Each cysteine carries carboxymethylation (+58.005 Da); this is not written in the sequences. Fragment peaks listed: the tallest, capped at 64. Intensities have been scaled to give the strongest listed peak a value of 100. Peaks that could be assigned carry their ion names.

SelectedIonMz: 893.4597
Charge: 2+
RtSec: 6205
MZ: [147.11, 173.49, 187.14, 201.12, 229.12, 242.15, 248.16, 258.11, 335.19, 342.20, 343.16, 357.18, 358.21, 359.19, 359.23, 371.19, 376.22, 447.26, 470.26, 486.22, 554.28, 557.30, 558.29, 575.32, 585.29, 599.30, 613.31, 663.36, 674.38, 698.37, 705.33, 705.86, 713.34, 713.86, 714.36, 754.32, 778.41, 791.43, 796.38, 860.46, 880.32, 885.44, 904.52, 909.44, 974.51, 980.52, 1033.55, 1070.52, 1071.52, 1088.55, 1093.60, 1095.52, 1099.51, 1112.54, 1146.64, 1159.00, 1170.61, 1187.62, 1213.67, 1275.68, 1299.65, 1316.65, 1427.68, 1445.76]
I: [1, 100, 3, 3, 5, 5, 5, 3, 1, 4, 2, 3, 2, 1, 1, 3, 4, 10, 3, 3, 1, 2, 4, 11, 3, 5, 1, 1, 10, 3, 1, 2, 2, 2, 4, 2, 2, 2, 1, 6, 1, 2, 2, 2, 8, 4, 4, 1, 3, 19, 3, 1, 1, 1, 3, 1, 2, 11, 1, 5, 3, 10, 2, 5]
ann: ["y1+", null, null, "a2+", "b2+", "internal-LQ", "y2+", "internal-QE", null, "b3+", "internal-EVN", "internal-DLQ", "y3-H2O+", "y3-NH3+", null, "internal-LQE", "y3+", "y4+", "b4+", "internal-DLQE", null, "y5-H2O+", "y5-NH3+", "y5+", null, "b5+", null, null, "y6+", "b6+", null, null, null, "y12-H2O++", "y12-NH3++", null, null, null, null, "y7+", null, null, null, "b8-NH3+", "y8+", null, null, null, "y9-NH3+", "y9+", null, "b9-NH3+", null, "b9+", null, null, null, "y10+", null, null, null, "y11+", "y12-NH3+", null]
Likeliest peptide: LDLQEVNNWVQAQTK
Conf.: high, 99%
Modified residues: none
Molecular formula: C78H124N22O26
Explained intensity: 49%
Backbone bonds with an ion: 13 of 14
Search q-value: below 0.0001

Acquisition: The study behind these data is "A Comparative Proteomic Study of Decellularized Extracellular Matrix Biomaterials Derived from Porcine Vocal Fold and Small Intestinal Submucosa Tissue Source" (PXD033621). Taxonomy: Sus scrofa. Sample conditions: material: vocal fold; treatment: native (not decellularized). The proteins were cleaved with trypsin. Measurements were performed with Orbitrap Fusion as the instrument.